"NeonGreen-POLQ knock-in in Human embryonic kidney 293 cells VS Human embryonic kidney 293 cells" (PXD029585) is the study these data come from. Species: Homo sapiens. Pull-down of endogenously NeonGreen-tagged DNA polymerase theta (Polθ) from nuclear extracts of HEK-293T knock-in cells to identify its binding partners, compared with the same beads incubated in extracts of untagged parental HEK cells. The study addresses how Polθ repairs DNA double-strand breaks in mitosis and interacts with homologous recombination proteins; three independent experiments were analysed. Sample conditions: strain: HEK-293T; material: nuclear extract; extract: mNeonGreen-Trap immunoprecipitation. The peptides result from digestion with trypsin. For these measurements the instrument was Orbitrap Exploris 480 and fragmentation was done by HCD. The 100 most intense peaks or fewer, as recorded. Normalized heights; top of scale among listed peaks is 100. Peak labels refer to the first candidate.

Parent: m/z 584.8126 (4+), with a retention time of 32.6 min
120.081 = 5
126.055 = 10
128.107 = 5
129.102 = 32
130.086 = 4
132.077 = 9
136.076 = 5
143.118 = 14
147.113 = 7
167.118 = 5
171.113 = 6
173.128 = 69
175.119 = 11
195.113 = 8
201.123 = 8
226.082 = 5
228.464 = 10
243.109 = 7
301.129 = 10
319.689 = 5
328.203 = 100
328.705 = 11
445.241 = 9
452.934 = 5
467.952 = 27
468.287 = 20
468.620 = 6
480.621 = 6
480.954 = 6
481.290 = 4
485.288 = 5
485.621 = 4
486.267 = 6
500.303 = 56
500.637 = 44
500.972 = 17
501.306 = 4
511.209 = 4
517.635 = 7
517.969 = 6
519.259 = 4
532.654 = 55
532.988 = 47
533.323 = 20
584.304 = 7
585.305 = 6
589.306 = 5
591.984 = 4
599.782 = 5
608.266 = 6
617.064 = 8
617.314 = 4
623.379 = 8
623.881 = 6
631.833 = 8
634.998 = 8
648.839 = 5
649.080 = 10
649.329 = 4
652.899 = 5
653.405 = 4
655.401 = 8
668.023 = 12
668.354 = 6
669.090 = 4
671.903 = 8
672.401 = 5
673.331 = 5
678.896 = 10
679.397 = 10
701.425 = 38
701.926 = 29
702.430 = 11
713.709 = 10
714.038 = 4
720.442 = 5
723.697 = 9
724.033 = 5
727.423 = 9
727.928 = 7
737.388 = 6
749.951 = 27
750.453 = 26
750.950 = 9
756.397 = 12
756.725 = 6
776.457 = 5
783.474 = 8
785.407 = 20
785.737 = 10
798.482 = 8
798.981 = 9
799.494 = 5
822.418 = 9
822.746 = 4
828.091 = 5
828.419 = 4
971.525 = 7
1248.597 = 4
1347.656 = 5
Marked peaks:
ion	m/z
y1-H2O+	129.102
b2+	301.129
y4+	445.241
y7+	783.474
y1+	147.113
imm(F)	120.081
imm(Y)	136.076
y1-NH3+	130.086
b8++	519.259
b10-H2O++	617.314
Peptide call: YHHRFPQALTSNTPLKPSNK (probable, 90%)
Modifications: none
Theoretical neutral mass: 2335.2185 Da
Precursor error: +1.2 ppm
Intensity explained: 7%
Backbone bonds with an ion: 5 of 19
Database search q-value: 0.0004
Taxon: Homo sapiens
Residues whose order the peaks leave open: Y1-H2, H3-A8, L9-T13, P14-K16, P17-N19